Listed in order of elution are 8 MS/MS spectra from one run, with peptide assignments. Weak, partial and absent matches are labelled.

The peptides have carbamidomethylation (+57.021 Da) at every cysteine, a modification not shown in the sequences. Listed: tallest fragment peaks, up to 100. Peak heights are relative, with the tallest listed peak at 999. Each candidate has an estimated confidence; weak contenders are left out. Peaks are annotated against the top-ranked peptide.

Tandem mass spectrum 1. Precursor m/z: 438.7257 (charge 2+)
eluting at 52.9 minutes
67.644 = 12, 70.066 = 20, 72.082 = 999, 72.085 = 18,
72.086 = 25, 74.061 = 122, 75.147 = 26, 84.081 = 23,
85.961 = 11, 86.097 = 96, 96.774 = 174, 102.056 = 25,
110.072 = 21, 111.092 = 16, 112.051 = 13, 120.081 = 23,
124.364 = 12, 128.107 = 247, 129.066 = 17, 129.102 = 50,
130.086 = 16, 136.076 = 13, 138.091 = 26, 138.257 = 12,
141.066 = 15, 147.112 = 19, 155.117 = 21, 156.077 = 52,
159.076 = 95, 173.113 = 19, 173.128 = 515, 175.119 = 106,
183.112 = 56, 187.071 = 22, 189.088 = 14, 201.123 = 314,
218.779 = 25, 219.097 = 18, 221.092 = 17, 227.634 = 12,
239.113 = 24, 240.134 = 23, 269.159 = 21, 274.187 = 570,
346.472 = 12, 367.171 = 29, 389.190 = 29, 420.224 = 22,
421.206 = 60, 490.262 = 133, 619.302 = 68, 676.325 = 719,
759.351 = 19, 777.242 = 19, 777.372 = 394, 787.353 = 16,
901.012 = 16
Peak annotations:
175.119  y1 +R
274.187  y2 +V
490.262  y4 +TD
619.302  y5 +E
676.325  y6 +G
777.372  y7 +T
389.190  y7²⁺
201.123  b2 +VT
183.112  b2-H2O
240.134  b3-H2O
173.128  a2
141.066  internal TG-H2O
159.076  internal TG
187.071  internal GE
72.082  Imm-V
74.061  Imm-T
102.056  Imm-E
Best match: VTGETDVR 90%
Error: +2.3 ppm | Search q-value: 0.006

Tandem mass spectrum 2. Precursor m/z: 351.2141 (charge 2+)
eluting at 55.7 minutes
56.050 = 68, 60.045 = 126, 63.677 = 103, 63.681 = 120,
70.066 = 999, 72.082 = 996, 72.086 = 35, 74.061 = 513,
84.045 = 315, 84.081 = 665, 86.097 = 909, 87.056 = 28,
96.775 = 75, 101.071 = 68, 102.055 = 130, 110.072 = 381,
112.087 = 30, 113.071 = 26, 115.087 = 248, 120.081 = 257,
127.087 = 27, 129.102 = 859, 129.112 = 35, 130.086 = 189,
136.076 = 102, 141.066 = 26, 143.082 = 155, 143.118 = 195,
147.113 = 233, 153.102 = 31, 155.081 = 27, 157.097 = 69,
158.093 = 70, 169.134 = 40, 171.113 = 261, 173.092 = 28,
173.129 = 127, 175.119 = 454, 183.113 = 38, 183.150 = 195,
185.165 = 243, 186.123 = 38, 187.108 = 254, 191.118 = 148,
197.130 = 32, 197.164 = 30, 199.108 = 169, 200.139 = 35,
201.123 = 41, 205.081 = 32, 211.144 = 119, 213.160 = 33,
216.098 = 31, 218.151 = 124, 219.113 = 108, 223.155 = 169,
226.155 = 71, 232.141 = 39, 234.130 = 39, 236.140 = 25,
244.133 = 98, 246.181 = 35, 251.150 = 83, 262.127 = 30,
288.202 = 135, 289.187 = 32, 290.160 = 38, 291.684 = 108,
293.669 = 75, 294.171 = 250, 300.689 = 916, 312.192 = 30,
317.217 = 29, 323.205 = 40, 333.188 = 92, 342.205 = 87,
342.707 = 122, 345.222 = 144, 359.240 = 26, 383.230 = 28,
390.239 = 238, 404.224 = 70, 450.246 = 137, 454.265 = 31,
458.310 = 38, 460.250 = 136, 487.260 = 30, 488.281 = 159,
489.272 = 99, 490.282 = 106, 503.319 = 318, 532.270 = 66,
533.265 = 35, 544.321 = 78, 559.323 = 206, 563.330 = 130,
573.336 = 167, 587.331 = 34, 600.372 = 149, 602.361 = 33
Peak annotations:
147.113  y1 +K
218.151  y2 +A
289.187  y3 +A
390.239  y4 +T
503.319  y5 +L
600.372  y6 +P
300.689  y6²⁺
199.108  b2 +TP
312.192  b3 +L
129.102  y1-H2O
130.086  y1-NH3
200.139  y2-H2O
201.123  y2-NH3
187.108  y4-NH3²⁺
291.684  y6-H2O²⁺
74.061  a1
171.113  a2
342.205  prec-H2O²⁺
383.230  internal PLTA
454.265  internal PLTAA
70.066  Imm-P
84.081  Imm-K-NH3
86.097  Imm-L/I
Best match: TPLTAAK 90%
Error: +2.4 ppm | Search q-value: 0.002

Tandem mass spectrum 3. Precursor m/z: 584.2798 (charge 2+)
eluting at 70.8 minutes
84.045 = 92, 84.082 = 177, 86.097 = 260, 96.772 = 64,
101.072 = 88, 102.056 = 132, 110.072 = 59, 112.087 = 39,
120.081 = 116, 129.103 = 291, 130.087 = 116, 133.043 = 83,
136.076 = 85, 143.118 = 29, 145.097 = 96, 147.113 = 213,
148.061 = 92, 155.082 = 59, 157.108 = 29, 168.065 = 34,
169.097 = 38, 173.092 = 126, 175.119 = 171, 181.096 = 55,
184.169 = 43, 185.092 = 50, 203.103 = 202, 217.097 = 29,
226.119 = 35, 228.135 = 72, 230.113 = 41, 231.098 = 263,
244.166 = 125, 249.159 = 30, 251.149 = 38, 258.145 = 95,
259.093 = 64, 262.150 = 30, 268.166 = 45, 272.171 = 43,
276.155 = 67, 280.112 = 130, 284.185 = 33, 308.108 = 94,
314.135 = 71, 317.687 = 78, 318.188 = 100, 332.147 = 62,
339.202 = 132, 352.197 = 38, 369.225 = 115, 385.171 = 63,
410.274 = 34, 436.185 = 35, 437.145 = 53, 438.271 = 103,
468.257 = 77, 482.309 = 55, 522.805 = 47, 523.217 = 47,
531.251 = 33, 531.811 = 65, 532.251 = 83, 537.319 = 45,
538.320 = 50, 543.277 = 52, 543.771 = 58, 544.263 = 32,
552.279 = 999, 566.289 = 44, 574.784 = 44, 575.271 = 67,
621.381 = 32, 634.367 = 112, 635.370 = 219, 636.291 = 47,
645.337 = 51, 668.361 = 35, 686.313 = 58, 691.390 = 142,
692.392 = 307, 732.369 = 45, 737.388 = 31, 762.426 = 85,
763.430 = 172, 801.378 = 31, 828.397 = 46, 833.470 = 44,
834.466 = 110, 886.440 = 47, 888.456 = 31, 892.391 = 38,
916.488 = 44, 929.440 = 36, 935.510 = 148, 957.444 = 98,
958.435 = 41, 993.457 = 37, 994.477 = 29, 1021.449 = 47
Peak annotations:
147.113  y1 +K
276.155  y2 +E
436.185  y3 +C
523.217  y4 +S
532.251  b4
645.337  b5 +L
732.369  b6 +S
892.391  b7 +C
1021.449  b8 +E
129.103  y1-H2O
130.087  y1-NH3
258.145  y2-H2O
468.257  b4-CH4SO
828.397  b7-CH4SO
957.444  b8-CH4SO
552.279  prec-CH4SO²⁺
575.271  prec-H2O²⁺
84.045  Imm-E-H2O
84.082  Imm-K-NH3
86.097  Imm-L/I
102.056  Imm-E
112.087  Imm-R-NH3
133.043  Imm-C(cam)
Best match: RM(+15.99)LDLSCEK 90%
Error: +2.3 ppm | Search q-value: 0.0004

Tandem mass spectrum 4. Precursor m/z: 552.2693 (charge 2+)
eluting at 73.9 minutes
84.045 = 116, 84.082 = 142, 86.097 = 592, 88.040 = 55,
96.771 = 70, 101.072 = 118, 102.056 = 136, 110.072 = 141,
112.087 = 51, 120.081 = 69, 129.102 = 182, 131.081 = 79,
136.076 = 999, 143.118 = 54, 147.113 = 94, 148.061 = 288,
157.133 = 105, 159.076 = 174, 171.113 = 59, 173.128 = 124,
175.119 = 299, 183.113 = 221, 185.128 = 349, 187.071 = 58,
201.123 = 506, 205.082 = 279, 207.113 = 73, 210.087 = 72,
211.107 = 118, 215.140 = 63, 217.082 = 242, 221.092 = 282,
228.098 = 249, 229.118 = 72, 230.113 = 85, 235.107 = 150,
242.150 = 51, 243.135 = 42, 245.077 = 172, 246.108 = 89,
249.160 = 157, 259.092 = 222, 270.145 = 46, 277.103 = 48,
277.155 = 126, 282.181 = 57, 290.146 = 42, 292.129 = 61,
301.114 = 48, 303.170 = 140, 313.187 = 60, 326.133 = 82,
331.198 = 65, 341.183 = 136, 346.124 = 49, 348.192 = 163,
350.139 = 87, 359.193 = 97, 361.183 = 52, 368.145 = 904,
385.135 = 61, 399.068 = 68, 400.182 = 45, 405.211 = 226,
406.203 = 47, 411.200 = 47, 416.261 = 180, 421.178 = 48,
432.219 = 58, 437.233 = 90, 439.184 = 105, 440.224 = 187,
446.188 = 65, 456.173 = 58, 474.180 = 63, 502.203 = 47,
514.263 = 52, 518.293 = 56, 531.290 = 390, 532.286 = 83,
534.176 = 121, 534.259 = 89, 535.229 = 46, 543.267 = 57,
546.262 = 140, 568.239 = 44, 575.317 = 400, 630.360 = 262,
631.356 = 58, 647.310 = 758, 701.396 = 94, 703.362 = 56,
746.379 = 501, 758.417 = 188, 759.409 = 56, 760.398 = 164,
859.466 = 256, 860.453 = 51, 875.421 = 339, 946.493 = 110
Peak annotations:
175.119  y1 +R
405.211  y3 +TE
518.293  y4 +L
575.317  y5 +G
703.362  y6 +Q
760.398  y7 +G
875.421  y8 +D
229.118  b2 +EV
211.107  b2-H2O
326.133  b3-H2O
568.239  b6-H2O
102.056  a1
201.123  a2
543.267  prec-H2O²⁺
301.114  internal DGQ
400.182  internal VDGQ
84.045  Imm-E-H2O
86.097  Imm-L/I
88.040  Imm-D
101.072  Imm-Q
112.087  Imm-R-NH3
Best match: EVDGQGLTER 95%
Error: -1.3 ppm | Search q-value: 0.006

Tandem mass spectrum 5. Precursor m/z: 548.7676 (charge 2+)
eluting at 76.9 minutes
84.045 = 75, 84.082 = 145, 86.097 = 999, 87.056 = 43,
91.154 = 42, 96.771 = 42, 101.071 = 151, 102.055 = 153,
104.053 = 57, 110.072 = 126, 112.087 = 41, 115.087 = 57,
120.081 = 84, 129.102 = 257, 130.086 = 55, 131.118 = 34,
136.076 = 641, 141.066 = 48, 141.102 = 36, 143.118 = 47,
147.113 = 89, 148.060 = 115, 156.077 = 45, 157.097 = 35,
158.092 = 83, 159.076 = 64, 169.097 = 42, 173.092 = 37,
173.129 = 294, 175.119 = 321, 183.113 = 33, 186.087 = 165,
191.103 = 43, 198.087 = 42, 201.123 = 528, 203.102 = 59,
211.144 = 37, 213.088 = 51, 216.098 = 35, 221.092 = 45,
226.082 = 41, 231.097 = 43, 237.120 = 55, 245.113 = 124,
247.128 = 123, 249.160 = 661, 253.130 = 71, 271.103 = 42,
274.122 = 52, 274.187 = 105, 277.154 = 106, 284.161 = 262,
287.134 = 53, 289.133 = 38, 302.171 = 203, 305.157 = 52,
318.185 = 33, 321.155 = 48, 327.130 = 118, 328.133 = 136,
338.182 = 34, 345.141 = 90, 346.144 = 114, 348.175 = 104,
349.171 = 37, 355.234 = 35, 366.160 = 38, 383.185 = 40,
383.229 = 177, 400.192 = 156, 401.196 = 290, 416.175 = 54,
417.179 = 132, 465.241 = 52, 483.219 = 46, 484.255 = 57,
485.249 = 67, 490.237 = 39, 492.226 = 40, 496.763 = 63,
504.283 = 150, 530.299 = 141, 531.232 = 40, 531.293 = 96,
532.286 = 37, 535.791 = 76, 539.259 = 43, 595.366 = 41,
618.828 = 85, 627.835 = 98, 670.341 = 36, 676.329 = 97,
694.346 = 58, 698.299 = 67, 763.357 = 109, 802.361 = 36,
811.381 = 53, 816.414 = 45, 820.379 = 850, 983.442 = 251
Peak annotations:
175.119  y1 +R
274.187  y2 +V
504.283  y4 +TE
676.329  y6 +GD
763.357  y7 +S
820.379  y8 +G
983.442  y9 +Y
492.226  y9²⁺
277.154  b2 +IY
158.092  y1-NH3
802.361  y8-H2O
483.219  y9-H2O²⁺
249.160  a2
84.045  Imm-E-H2O
86.097  Imm-L/I
102.055  Imm-E
112.087  Imm-R-NH3
136.076  Imm-Y
Best match: IYGSGDTEVR 95%
Error: +0.9 ppm | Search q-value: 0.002

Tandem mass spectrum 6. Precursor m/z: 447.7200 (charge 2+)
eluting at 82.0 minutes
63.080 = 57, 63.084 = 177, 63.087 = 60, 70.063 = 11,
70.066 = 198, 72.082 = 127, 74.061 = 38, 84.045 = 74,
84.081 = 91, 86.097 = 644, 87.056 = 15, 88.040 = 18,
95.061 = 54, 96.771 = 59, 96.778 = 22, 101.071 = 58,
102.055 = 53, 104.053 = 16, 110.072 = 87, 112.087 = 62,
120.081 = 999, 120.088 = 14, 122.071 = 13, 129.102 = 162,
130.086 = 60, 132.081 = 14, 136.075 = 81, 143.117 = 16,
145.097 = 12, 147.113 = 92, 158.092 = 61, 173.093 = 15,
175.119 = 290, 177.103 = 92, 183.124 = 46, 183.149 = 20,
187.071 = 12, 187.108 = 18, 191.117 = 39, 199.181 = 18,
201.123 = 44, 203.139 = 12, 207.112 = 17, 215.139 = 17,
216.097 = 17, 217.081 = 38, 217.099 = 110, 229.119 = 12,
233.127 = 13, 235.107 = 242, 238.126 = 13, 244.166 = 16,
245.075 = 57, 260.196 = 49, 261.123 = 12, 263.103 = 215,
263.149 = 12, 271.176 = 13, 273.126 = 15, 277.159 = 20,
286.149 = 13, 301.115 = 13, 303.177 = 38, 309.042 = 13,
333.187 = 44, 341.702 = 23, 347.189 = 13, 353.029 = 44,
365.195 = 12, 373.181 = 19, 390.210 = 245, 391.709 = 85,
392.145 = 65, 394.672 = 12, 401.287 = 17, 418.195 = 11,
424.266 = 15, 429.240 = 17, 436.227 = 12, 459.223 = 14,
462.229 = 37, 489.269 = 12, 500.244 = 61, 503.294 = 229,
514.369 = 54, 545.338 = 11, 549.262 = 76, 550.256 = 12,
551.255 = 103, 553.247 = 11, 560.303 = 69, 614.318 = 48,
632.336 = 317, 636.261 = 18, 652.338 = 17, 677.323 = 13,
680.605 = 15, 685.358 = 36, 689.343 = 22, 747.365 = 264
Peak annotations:
175.119  y1 +R
303.177  y2 +Q
390.210  y3 +S
503.294  y4 +L
632.336  y5 +E
747.365  y6 +D
263.103  b2 +FD
392.145  b3 +E
158.092  y1-NH3
286.149  y2-NH3
373.181  y3-NH3
235.107  a2
201.123  internal LS
216.097  internal SQ
217.081  internal DE-CO
245.075  internal DE
84.045  Imm-E-H2O
86.097  Imm-L/I
88.040  Imm-D
101.071  Imm-Q
102.055  Imm-E
112.087  Imm-R-NH3
120.081  Imm-F
Best match: FDELSQR 95%
Error: +1.3 ppm | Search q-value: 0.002

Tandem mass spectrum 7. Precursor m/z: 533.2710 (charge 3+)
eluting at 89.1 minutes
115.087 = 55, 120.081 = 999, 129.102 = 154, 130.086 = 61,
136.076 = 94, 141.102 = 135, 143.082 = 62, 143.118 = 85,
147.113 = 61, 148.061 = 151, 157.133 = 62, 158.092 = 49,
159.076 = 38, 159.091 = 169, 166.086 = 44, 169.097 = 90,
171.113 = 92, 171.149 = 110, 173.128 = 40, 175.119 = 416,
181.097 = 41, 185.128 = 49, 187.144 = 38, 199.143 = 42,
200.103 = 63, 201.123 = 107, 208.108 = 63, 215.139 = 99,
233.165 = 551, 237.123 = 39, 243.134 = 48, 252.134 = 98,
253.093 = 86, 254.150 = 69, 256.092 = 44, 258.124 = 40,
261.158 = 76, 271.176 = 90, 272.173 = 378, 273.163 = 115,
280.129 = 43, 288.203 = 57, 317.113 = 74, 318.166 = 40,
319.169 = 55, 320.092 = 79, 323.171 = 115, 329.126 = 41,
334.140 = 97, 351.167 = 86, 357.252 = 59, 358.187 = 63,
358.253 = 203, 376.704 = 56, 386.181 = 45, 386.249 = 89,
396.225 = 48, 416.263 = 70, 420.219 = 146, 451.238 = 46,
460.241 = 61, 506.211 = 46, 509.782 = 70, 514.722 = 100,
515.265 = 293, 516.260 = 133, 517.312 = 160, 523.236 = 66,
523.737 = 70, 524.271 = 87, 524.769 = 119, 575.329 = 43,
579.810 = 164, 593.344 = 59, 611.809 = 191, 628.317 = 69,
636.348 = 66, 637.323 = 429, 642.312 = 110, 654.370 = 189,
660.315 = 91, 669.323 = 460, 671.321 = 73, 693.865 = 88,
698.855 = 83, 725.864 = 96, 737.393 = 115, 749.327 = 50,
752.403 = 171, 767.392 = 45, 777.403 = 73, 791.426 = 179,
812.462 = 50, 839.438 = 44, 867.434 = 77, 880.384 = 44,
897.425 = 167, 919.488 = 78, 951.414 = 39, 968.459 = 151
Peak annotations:
175.119  y1 +R
288.203  y2 +L
416.263  y4 +GA
517.312  y5 +T
654.370  y6 +H
791.426  y7 +H
919.488  y8 +Q
460.241  y8²⁺
509.782  y9²⁺ +V
611.809  y11²⁺ +GM(+15.99)
669.323  y12²⁺ +D
725.864  y13²⁺ +I
261.158  b2 +FI
158.092  y1-NH3
271.176  y2-NH3
451.238  y8-H2O²⁺
579.810  y11-CH4SO²⁺
637.323  y12-CH4SO²⁺
660.315  y12-H2O²⁺
693.865  y13-CH4SO²⁺
233.165  a2
320.092  internal DGM(+15.99)
120.081  Imm-F
Best match: FIDGM(+15.99)VQHHTGALR 99%
Error: +5.0 ppm | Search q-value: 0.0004

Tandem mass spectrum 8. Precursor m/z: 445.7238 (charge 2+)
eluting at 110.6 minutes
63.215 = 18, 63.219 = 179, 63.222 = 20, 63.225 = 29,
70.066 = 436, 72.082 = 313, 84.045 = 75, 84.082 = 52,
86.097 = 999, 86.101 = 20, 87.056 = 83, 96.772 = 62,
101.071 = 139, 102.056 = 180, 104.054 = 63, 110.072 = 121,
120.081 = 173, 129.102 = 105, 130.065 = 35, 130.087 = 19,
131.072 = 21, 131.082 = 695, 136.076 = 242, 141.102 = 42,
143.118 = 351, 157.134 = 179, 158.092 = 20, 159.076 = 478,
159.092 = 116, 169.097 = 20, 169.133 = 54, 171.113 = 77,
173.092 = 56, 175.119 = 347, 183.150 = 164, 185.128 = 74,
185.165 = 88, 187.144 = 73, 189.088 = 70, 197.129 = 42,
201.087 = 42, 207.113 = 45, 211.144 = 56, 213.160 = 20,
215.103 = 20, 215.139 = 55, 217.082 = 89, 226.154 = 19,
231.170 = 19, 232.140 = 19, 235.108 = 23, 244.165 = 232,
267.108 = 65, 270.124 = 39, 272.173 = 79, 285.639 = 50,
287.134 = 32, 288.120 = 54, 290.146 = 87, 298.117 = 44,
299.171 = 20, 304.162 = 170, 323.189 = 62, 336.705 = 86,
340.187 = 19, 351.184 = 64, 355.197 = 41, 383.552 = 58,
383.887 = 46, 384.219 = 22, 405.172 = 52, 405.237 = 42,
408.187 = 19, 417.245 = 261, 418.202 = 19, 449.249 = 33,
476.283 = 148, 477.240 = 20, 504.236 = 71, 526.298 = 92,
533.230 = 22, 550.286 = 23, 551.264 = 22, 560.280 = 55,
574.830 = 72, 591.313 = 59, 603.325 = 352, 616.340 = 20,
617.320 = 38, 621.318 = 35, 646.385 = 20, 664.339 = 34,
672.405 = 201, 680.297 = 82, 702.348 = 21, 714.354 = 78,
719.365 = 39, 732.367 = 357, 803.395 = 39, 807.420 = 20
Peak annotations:
175.119  y1 +R
304.162  y2 +E
417.245  y3 +L
603.325  y4 +W
217.082  b2 +TD
288.120  b3 +A
158.092  y1-NH3
287.134  y2-NH3
189.088  a2
84.045  Imm-E-H2O
86.097  Imm-L/I
102.056  Imm-E
159.092  Imm-W
Best match: TDAWLER 60%; else none of these 40%

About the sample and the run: For digestion, trypsin was used. The instrument in this experiment was Q Exactive; ions were fragmented by HCD.